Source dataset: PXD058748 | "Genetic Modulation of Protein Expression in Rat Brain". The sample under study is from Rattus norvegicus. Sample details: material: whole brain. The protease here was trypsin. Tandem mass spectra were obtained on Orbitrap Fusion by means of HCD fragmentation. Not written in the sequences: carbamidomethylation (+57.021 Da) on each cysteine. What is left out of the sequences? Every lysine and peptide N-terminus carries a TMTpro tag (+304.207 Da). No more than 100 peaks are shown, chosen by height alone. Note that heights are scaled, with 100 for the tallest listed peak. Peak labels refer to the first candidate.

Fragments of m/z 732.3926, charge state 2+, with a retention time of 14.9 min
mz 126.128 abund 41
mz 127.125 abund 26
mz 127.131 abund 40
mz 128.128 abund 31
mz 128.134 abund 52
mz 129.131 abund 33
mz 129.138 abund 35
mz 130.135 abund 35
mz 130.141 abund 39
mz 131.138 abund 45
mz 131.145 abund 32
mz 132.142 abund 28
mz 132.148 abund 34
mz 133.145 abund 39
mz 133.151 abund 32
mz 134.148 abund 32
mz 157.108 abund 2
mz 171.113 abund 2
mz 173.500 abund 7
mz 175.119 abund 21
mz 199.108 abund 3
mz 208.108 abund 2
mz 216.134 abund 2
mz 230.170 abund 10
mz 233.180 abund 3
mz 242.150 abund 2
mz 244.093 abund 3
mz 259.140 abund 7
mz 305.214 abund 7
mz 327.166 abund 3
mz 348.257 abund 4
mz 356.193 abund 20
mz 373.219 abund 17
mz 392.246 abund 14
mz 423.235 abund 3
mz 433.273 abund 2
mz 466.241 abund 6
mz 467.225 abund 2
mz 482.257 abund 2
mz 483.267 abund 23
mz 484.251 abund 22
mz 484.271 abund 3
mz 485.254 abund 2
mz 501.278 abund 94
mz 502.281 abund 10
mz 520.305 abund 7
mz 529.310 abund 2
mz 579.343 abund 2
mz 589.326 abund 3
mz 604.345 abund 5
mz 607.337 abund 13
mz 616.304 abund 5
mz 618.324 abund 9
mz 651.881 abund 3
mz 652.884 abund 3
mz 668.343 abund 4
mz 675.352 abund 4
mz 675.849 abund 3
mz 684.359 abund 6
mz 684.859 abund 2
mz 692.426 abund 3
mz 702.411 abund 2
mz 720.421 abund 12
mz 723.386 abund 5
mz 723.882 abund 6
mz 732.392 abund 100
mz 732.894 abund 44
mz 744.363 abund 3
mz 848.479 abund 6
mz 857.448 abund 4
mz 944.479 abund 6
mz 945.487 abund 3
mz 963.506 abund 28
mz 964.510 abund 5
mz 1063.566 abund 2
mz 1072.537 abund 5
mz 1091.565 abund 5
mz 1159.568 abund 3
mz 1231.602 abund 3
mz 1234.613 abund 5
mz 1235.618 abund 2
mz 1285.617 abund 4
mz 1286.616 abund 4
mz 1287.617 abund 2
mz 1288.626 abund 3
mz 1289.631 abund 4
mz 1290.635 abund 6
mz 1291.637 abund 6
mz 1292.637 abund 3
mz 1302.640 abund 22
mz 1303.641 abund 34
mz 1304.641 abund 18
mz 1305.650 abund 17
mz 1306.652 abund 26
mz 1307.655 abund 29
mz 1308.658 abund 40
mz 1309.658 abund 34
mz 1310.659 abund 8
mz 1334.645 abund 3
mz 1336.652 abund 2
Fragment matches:
175.119	y1+
373.219	y3+
501.278	y4+
616.304	y5+
744.363	y6+
857.448	y7+
944.479	y8+
1072.537	y9+
392.246	b1+
520.305	b2+
607.337	b3+
720.421	b4+
848.479	b5+
963.506	b6+
1091.565	b7+
157.108	y1-H2O+
259.140	y2-NH3+
356.193	y3-NH3+
483.267	y4-H2O+
484.251	y4-NH3+
589.326	b3-H2O+
702.411	b4-H2O+
579.343	a3+
692.426	a4+
1063.566	a7+
723.386	p-H2O++
723.882	p-NH3++
732.392	p++
171.113	internal-PT-CO
199.108	internal-PT
242.150	internal-LQ
244.093	internal-QD
327.166	internal-QPT
305.214	intact tag
126.128	tag reporter
127.125	tag reporter
127.131	tag reporter
128.128	tag reporter
128.134	tag reporter
129.131	tag reporter
129.138	tag reporter
130.135	tag reporter
130.141	tag reporter
131.138	tag reporter
131.145	tag reporter
132.142	tag reporter
132.148	tag reporter
133.145	tag reporter
133.151	tag reporter
134.148	tag reporter
484.271	y4-H2O+ M+1
485.254	y4-NH3+ M+1
502.281	y4+ M+1
732.894	p++ M+1
945.487	y8+ M+1
964.510	b6+ M+1
Proposed sequence: SQSLQDQPTR (secure, 99%)
Mods: only the fixed ones | Elemental formula: C54[13C]7H103N17[15N]2O22 | Calculated mass: 1462.7701 Da | Precursor error: +0.4 ppm | Matched intensity: 75% | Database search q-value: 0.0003 | Organism: Rattus norvegicus | Stretches of unproven order: P8-T9